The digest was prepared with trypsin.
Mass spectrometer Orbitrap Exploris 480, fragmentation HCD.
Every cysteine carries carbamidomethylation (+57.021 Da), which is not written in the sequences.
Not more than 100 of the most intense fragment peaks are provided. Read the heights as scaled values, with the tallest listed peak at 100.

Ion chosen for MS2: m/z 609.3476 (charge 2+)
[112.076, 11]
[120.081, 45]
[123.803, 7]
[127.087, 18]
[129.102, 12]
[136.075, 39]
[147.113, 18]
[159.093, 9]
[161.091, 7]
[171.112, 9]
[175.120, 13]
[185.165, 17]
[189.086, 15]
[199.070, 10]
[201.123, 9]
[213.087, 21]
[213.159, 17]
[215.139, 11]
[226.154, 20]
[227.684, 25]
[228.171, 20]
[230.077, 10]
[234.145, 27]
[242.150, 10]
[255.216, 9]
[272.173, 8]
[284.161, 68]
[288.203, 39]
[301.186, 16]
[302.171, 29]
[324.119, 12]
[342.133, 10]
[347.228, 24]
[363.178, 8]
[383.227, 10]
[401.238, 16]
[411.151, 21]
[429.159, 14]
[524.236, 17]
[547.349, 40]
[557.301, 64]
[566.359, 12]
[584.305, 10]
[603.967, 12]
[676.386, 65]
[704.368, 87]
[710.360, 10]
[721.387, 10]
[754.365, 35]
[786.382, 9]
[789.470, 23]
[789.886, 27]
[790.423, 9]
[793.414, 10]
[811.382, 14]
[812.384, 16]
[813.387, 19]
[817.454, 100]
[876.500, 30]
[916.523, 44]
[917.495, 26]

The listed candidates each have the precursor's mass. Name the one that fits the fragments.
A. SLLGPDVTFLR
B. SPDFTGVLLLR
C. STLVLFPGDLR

C, sequence STLVLFPGDLR. Matches (b and y ions) = 3 for A, 2 for B and 9 for C.

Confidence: 0.99
Interpreted peaks: y1 (175.120); y2 (288.203); y5 (557.301); y6 (704.368); y7 (817.454); y8 (916.523); b2 (189.086); b3 (302.171); b4 (401.238); b3-H2O (284.161); b4-H2O (383.227); a2 (161.091); F immonium (120.081)